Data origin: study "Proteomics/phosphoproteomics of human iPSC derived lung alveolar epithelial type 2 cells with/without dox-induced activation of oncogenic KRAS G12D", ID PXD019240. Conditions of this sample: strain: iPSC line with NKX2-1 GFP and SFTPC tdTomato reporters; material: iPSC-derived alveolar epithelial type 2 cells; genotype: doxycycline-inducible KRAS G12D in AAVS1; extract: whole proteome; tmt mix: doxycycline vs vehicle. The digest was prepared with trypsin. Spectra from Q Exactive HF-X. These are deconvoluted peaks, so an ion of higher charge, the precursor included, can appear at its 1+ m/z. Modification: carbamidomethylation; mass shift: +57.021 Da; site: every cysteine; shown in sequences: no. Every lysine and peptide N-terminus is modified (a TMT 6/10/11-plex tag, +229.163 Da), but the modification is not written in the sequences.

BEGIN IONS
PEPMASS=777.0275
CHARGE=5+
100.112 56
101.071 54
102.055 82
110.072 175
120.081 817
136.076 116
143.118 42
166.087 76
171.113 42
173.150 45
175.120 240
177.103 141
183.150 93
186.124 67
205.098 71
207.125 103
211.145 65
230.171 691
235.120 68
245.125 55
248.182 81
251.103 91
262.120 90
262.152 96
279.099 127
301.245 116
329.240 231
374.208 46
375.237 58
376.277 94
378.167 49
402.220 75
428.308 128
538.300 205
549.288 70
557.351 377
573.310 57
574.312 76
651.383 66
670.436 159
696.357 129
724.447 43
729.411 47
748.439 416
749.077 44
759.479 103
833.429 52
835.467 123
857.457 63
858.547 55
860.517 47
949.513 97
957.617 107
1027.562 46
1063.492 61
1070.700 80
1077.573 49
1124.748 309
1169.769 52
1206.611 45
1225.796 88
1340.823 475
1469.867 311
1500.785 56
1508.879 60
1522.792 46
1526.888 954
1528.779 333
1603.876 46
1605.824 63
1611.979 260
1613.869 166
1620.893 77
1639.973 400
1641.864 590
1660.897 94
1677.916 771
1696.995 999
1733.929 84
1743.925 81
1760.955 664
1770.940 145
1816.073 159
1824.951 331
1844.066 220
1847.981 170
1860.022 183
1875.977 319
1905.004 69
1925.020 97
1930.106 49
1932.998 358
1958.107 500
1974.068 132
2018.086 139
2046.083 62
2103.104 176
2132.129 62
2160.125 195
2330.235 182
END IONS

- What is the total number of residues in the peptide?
  29 residues.

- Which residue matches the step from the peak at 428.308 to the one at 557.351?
  The separation is 129.043, consistent with glutamate (E) at residue mass 129.043.

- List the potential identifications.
  #1 VVELPKTDEGLGFNVM[Oxidation]GGKEQNSPIYISR | 0.99

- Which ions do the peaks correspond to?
  101.071: Imm-Q
102.055: Imm-E
120.081: Imm-F
136.076: Imm-Y
143.118: int. GL-CO
171.113: int. GL
175.120: y1+
177.103: int. GF-CO
183.150: int. LP-CO
205.098: int. GF
211.145: int. LP
230.171: cleaved tag
245.125: y2-NH3+
262.120: int. FN
262.152: y2+
301.245: a1+
329.240: b1+
374.208: int. PIY
375.237: y3+
428.308: b2+
538.300: y4+
557.351: b3+
651.383: y5+
670.436: b4+
729.411: int. KEQN
748.439: y6+
835.467: y7+
857.457: int. PKTDEG
949.513: y8+
1077.573: y9+
1124.748: b6+
1206.611: y10+
1225.796: b7+
1340.823: b8+
1469.867: b9+
1508.879: b10-H2O+
1526.888: b10+
1603.876: y12-NH3+
1611.979: a11+
1620.893: y12+
1639.973: b11+
1660.897: y13-NH3+
1677.916: y13+
1696.995: b12+
1760.955: y14-CH4SO+
1816.073: a13+
1824.951: y14+
1844.066: b13+
1860.022: y15-CH4SO+
1930.106: a14+
1958.107: b14+
1974.068: y16-CH4SO+

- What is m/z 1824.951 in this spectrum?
  m/z: 1824.951 | Ion: y14+ | Description: the last 14 residues (MGGKEQNSPIYISR), charge 1+

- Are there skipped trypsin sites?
  The peptide has 2, after K6 and K19.

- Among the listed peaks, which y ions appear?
  y1, y2, y3, y4, y5, y6, y7, y8, y9, y10, y12, y13 and y14.

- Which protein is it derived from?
  Protein lin-7 homolog A (LIN7A, O14910), residues 108 to 136.